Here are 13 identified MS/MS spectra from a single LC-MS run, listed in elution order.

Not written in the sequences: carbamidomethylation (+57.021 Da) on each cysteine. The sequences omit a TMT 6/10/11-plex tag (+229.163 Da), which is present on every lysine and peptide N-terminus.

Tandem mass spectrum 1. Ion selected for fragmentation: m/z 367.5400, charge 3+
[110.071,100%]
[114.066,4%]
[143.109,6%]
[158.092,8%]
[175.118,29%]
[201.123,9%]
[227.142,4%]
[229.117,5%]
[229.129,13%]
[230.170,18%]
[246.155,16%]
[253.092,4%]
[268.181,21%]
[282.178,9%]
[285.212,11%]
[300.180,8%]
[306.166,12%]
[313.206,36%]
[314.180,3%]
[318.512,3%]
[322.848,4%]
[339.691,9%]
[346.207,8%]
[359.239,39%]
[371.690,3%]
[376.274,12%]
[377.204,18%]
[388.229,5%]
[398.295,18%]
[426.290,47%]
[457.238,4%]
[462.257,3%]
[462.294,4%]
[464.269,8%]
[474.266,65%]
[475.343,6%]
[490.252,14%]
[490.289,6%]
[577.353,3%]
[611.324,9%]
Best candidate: M[+15.9949]LHDIAR
Assignment confidence: 0.99
Elemental formula: C44[13C]4H82N13[15N]O13S | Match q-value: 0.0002 | Protein: Mitochondrial import inner membrane translocase subunit TIM50 (CTHT_0074700, G0SI68)
Peak labels: [(110.07, "immonium H"), (158.09, "y1-NH3"), (175.12, "y1"), (201.12, "internal DI-CO"), (229.12, "internal DI"), (229.13, "y2-NH3"), (230.17, "whole tag"), (246.16, "y2"), (253.09, "internal HD"), (306.17, "y5 2+"), (314.18, "b3 2+"), (346.21, "precursor-CH4SO 3+"), (359.24, "y3"), (371.69, "b4 2+"), (377.20, "b1"), (426.29, "b2-CH4SO"), (457.24, "y4-NH3"), (462.29, "a2"), (474.27, "y4"), (490.29, "b2"), (611.32, "y5")]

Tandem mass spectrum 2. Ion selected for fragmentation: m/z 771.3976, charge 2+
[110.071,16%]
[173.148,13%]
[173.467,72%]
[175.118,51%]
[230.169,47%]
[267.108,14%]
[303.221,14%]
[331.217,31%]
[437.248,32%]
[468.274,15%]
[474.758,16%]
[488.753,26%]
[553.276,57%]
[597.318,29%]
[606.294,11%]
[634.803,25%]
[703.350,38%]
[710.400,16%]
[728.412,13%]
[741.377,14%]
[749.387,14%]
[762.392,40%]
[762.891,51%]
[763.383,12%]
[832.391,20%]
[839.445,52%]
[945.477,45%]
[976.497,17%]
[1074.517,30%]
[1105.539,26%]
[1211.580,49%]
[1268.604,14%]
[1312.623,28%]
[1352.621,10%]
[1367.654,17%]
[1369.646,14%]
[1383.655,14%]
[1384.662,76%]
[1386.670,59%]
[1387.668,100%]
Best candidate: THELEHEYVR
Assignment confidence: 0.99
Elemental formula: C65[13C]4H105N18[15N]O21 | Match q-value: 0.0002 | Protein: Diphthine methyl ester synthase (CTHT_0035270, G0S6Q9)
Peak labels: [(110.07, "immonium H"), (175.12, "y1"), (230.17, "whole tag"), (267.11, "internal HE"), (303.22, "a1"), (331.22, "b1"), (437.25, "y3"), (468.27, "b2"), (488.75, "b6 2+"), (553.28, "b7 2+"), (597.32, "b3"), (606.29, "y9 2+"), (634.80, "b8 2+"), (703.35, "y5"), (710.40, "b4"), (762.39, "precursor-H2O 2+"), (762.89, "precursor-NH3 2+"), (832.39, "y6"), (839.45, "b5"), (945.48, "y7"), (976.50, "b6"), (1074.52, "y8"), (1105.54, "b7"), (1211.58, "y9"), (1268.60, "b8")]

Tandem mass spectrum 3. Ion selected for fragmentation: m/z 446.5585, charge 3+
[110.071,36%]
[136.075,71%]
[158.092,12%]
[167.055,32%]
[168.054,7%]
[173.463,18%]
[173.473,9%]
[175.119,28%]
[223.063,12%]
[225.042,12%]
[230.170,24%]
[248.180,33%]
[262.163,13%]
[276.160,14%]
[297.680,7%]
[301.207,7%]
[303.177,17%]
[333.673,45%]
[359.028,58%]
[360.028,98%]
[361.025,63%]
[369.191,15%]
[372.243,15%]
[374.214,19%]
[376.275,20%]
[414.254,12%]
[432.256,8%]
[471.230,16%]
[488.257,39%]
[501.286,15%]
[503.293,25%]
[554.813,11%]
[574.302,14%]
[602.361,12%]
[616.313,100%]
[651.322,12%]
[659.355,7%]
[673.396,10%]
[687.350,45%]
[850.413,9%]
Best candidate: AAEDAYNAGAR
Assignment confidence: 0.99
Elemental formula: C53[13C]4H89N16[15N]O20 | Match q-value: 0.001 | Protein: Pantoate--beta-alanine ligase (CTHT_0031170, G0S4J3)
Peak labels: [(136.08, "immonium Y"), (158.09, "y1-NH3"), (175.12, "y1"), (230.17, "whole tag"), (301.21, "b1"), (303.18, "y3"), (372.24, "b2"), (374.21, "y4"), (471.23, "y5-NH3"), (488.26, "y5"), (501.29, "b3"), (616.31, "b4"), (651.32, "y6"), (659.36, "a5"), (687.35, "b5"), (850.41, "b6")]

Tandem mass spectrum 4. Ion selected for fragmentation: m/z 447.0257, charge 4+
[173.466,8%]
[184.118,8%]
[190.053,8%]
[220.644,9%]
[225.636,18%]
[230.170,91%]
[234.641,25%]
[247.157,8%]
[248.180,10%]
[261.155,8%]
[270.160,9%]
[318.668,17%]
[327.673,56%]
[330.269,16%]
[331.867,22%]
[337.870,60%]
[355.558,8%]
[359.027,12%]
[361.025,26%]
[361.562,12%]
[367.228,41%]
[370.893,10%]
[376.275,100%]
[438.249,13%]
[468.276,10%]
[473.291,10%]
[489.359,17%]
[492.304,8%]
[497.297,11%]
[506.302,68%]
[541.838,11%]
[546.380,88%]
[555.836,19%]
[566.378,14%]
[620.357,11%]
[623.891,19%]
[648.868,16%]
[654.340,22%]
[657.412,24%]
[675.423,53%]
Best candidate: HTADKVEGLK
Assignment confidence: 0.99
Elemental formula: C71[13C]12H140N17[15N]3O22 | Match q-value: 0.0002 | Protein: Putative FAD binding protein (CTHT_0028840, G0S7U4)
Peak labels: [(184.12, "b1 2+"), (225.64, "b2-H2O 2+"), (230.17, "whole tag"), (234.64, "b2 2+"), (261.16, "b3-H2O 2+"), (270.16, "b3 2+"), (318.67, "b4-H2O 2+"), (327.67, "b4 2+"), (337.87, "b5 3+"), (367.23, "b1"), (370.89, "b6 3+"), (376.28, "y1"), (468.28, "b2"), (473.29, "internal DK"), (489.36, "y2"), (497.30, "b5-H2O 2+"), (506.30, "b5 2+"), (546.38, "y3"), (555.84, "b6 2+"), (566.38, "y6 2+"), (620.36, "b7 2+"), (623.89, "y7 2+"), (648.87, "b8 2+"), (654.34, "b4"), (657.41, "y4-H2O"), (675.42, "y4")]

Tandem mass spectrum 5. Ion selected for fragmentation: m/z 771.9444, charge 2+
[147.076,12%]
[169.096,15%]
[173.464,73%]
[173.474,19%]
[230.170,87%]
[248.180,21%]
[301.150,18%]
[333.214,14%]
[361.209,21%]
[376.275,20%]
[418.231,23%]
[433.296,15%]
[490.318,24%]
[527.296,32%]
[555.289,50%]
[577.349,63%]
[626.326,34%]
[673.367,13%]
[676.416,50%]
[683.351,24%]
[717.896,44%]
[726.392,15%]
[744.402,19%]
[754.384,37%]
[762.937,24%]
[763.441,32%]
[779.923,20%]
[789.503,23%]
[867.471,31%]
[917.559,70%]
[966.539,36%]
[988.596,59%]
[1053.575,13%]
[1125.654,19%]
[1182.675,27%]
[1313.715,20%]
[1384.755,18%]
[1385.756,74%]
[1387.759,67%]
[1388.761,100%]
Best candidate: MGHAGAIVSGGK
Assignment confidence: 0.99
Elemental formula: C61[13C]8H117N17[15N]2O18S | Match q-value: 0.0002 | Protein: Succinate--CoA ligase [ADP-forming] subunit alpha, mitochondrial (CTHT_0068800, G0SH58)
Peak labels: [(230.17, "whole tag"), (301.15, "internal VSGG"), (333.21, "a1"), (361.21, "b1"), (376.28, "y1"), (418.23, "b2"), (433.30, "y2"), (490.32, "y3"), (555.29, "b3"), (577.35, "y4"), (626.33, "b4"), (676.42, "y5"), (683.35, "b5"), (726.39, "a6"), (754.38, "b6"), (762.94, "precursor-H2O 2+"), (763.44, "precursor-H2O 2+ isotope"), (789.50, "y6"), (867.47, "b7"), (917.56, "y8"), (966.54, "b8"), (988.60, "y9"), (1053.58, "b9"), (1125.65, "y10"), (1182.68, "y11")]

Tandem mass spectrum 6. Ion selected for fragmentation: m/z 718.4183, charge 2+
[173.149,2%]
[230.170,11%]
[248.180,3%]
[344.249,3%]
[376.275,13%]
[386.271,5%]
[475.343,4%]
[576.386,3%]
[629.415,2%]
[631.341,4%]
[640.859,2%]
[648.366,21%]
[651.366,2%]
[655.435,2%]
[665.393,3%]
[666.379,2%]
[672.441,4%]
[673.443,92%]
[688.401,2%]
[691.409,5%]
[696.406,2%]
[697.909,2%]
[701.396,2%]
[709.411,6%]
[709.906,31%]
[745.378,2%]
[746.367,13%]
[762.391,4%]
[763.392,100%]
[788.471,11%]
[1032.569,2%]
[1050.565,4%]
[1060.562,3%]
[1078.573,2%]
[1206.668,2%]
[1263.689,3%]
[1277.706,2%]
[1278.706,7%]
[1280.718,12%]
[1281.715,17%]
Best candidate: RFDDPTVK
Assignment confidence: 0.99
Elemental formula: C59[13C]8H108N14[15N]2O18 | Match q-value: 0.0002 | Protein: Ribosome-associated molecular chaperone SSB1 (SSB1, G0SCU5)
Peak labels: [(230.17, "whole tag"), (376.28, "y1"), (386.27, "b1"), (475.34, "y2"), (576.39, "y3"), (631.34, "b3-NH3"), (648.37, "b3"), (655.44, "y4-H2O"), (673.44, "y4"), (709.41, "precursor-H2O 2+"), (709.91, "precursor-NH3 2+"), (745.38, "b4-H2O"), (746.37, "b4-NH3"), (763.39, "b4"), (788.47, "y5"), (1032.57, "a7"), (1050.57, "y7"), (1060.56, "b7")]

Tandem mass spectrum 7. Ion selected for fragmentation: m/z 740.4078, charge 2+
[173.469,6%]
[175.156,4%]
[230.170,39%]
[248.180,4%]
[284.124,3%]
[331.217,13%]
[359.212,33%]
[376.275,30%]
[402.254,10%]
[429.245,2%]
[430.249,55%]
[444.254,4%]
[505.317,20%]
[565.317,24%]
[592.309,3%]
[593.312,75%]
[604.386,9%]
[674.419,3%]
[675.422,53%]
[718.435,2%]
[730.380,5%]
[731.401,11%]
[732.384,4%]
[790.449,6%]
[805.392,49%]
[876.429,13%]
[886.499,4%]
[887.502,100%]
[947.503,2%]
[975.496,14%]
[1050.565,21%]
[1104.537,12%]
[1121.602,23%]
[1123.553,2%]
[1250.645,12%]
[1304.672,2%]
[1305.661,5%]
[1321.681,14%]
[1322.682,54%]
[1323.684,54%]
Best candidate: EAYPDAVEK
Assignment confidence: 0.99
Elemental formula: C61[13C]8H108N12[15N]2O21 | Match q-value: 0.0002 | Protein: Uncharacterized protein (CTHT_0015440, G0S1Z9)
Peak labels: [(230.17, "whole tag"), (284.12, "internal PDA"), (331.22, "a1"), (359.21, "b1"), (376.28, "y1"), (402.25, "a2"), (430.25, "b2"), (444.25, "y6 2+"), (505.32, "y2"), (565.32, "a3"), (593.31, "b3"), (604.39, "y3"), (675.42, "y4"), (731.40, "precursor-H2O 2+"), (790.45, "y5"), (805.39, "b5"), (876.43, "b6"), (887.50, "y6"), (947.50, "a7"), (975.50, "b7"), (1050.57, "y7"), (1104.54, "b8"), (1121.60, "y8")]

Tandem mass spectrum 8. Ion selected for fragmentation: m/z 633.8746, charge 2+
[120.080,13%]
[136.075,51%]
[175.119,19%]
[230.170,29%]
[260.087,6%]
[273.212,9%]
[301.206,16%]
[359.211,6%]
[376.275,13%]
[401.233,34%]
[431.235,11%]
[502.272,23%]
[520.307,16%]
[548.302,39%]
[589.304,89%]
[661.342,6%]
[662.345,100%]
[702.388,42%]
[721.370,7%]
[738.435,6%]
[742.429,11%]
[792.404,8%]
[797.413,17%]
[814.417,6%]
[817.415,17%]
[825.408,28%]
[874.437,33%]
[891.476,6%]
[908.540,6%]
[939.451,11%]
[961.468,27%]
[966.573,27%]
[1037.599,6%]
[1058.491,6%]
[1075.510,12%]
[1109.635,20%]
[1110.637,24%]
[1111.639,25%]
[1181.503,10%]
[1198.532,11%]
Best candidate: ESFQAVK
Assignment confidence: 0.90
Elemental formula: C52[13C]8H97N11[15N]2O16 | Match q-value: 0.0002 | Protein: Structural maintenance of chromosomes protein (CTHT_0066330, G0SGH3)
Peak labels: [(120.08, "immonium F"), (230.17, "whole tag"), (359.21, "b1"), (376.28, "y1"), (721.37, "b4"), (792.40, "b5"), (891.48, "b6"), (908.54, "y6")]
Likely interfering peptide: GNFNYNSGDISANAAR (3+), giving y1 175.12, b2 401.23, y4 431.24, y5 502.27, b3 548.30, y6 589.30, b4 662.35, y7 702.39, y8 817.42, b5 825.41, y9 874.44, b6 939.45, y10 961.47, y11 1075.51, b9 1198.53

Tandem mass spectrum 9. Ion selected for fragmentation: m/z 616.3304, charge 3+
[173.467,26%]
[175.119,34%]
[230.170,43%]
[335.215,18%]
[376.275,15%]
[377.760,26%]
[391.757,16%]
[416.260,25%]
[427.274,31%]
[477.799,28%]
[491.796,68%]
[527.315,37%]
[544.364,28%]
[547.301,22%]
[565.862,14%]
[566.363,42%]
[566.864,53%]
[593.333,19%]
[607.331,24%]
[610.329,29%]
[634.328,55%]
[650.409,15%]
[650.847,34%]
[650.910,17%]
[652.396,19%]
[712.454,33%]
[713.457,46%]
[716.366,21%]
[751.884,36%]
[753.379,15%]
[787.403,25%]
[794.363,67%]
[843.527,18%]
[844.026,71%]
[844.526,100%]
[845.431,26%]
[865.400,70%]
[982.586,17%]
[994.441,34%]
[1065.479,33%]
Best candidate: RPVSIAEACSMAAVR
Assignment confidence: 0.99
Elemental formula: C74[13C]4H136N23[15N]O23S2 | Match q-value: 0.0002 | Protein: Pyruvate kinase (CTHT_0017880, G0S2N6)
Peak labels: [(175.12, "y1"), (230.17, "whole tag"), (335.22, "b4 2+"), (391.76, "b5 2+"), (416.26, "y4"), (427.27, "b6 2+"), (491.80, "b7 2+"), (527.32, "b8 2+"), (547.30, "y5"), (607.33, "b9 2+"), (610.33, "precursor-H2O 3+"), (634.33, "y6"), (650.85, "b10 2+"), (652.40, "b4-NH3"), (716.37, "b11 2+"), (751.88, "b12 2+"), (787.40, "b13 2+"), (794.36, "y7"), (865.40, "y8"), (982.59, "b7"), (994.44, "y9"), (1065.48, "y10")]

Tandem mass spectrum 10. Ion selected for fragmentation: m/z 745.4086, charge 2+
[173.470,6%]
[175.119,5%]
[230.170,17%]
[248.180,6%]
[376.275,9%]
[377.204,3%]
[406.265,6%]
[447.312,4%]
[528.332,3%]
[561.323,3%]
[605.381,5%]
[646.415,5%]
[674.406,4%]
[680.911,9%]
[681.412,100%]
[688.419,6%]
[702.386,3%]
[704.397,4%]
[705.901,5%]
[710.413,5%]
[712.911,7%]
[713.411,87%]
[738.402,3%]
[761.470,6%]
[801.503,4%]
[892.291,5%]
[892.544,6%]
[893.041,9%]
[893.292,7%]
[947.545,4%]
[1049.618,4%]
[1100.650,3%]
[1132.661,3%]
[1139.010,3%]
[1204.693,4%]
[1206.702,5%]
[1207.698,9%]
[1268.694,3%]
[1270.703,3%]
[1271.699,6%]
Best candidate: M[+15.9949]FTIM[+15.9949]GTAK
Assignment confidence: 0.90
Elemental formula: C60[13C]8H114N12[15N]2O18S2 | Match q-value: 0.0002 | Protein: K Homology domain-containing protein (CTHT_0025510, G0S5Z9)
Peak labels: [(230.17, "whole tag"), (376.28, "y1"), (377.20, "b1"), (447.31, "y2"), (561.32, "b3-CH4SO"), (605.38, "y4"), (674.41, "b4-CH4SO"), (688.42, "y5-CH4SO"), (710.41, "a4"), (713.41, "precursor-CH4SO 2+"), (738.40, "b4"), (801.50, "y6-CH4SO"), (1049.62, "y8-CH4SO")]

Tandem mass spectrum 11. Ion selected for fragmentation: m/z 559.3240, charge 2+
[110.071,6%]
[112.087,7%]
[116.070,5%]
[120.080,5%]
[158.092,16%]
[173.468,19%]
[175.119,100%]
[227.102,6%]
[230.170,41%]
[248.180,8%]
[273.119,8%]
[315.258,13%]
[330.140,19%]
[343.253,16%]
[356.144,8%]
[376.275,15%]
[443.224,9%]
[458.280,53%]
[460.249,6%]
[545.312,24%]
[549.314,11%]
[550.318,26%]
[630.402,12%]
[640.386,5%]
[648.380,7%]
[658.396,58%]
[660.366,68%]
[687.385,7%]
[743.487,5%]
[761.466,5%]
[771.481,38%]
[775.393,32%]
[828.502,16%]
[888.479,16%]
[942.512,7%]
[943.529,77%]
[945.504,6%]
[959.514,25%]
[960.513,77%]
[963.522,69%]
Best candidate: IDSLLGDR
Assignment confidence: 0.99
Elemental formula: C45[13C]4H85N12[15N]O16 | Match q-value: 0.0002 | Protein: Uncharacterized protein (CTHT_0039320, G0S3Y5)
Peak labels: [(112.09, "immonium R-NH3"), (158.09, "y1-NH3"), (175.12, "y1"), (230.17, "whole tag"), (273.12, "y2-NH3"), (315.26, "a1"), (330.14, "y3-NH3"), (343.25, "b1"), (443.22, "y4-NH3"), (458.28, "b2"), (460.25, "y4"), (545.31, "b3"), (550.32, "precursor-H2O 2+"), (630.40, "a4"), (640.39, "b4-H2O"), (658.40, "b4"), (660.37, "y6"), (743.49, "a5"), (771.48, "b5"), (775.39, "y7"), (828.50, "b6"), (943.53, "b7")]

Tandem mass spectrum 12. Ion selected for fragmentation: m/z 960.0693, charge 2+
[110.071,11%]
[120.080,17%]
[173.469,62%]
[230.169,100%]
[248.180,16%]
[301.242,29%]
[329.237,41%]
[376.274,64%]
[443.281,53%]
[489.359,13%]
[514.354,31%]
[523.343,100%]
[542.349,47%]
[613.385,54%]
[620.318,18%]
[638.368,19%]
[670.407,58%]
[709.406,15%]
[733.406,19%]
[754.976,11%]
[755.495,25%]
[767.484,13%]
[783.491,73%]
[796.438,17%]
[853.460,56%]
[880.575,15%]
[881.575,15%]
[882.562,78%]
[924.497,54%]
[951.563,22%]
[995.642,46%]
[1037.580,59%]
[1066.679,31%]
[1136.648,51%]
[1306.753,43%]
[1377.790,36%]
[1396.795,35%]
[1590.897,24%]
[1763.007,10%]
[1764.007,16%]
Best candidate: VNVAGIVLAGSADFK
Assignment confidence: 0.99
Elemental formula: C82[13C]8H149N19[15N]2O24 | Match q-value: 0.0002 | Protein: Eukaryotic peptide chain release factor subunit 1-like protein (CTHT_0023060, G0S4P5)
Peak labels: [(120.08, "immonium F"), (230.17, "whole tag"), (301.24, "a1"), (329.24, "b1"), (376.27, "y1"), (443.28, "b2"), (514.35, "a3"), (523.34, "y2"), (542.35, "b3"), (613.39, "b4"), (638.37, "y3"), (670.41, "b5"), (709.41, "y4"), (755.50, "a6"), (783.49, "b6"), (796.44, "y5"), (853.46, "y6"), (882.56, "b7"), (924.50, "y7"), (951.56, "precursor-NH3 2+"), (995.64, "b8"), (1037.58, "y8"), (1066.68, "b9"), (1136.65, "y9"), (1306.75, "y11"), (1377.79, "y12"), (1396.80, "b13"), (1590.90, "y14")]

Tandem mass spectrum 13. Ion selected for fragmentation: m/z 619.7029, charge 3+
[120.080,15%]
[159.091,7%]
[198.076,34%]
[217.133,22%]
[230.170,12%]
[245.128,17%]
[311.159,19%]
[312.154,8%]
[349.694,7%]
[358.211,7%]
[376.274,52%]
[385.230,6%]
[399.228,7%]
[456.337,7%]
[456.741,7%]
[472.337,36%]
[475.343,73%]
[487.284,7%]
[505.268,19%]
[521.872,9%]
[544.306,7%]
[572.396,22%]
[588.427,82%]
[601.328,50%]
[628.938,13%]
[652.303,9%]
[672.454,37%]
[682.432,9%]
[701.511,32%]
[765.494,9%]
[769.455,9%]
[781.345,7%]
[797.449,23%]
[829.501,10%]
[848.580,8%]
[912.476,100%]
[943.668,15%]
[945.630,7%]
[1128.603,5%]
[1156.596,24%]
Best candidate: AWGGPVDPFILVK
Assignment confidence: 0.99
Elemental formula: C85[13C]8H143N17[15N]2O20 | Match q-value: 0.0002 | Protein: Membrane protein (Ptm1)-like protein (CTHT_0070800, G0SFH1)
Peak labels: [(120.08, "immonium F"), (159.09, "immonium W"), (217.13, "internal PF-CO"), (230.17, "whole tag"), (245.13, "internal PF"), (312.15, "internal PVD"), (358.21, "internal PFI"), (376.27, "y1"), (475.34, "y2"), (487.28, "b2"), (544.31, "b3"), (588.43, "y3"), (601.33, "b4"), (701.51, "y4"), (769.46, "a6"), (797.45, "b6"), (848.58, "y5"), (912.48, "b7"), (945.63, "y6"), (1128.60, "a9"), (1156.60, "b9")]

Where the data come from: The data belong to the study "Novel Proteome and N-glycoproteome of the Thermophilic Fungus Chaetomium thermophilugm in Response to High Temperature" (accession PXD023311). Derived from Thermochaetoides thermophila. Protease for the digest: trypsin. Run on Q Exactive Plus, fragmented with HCD.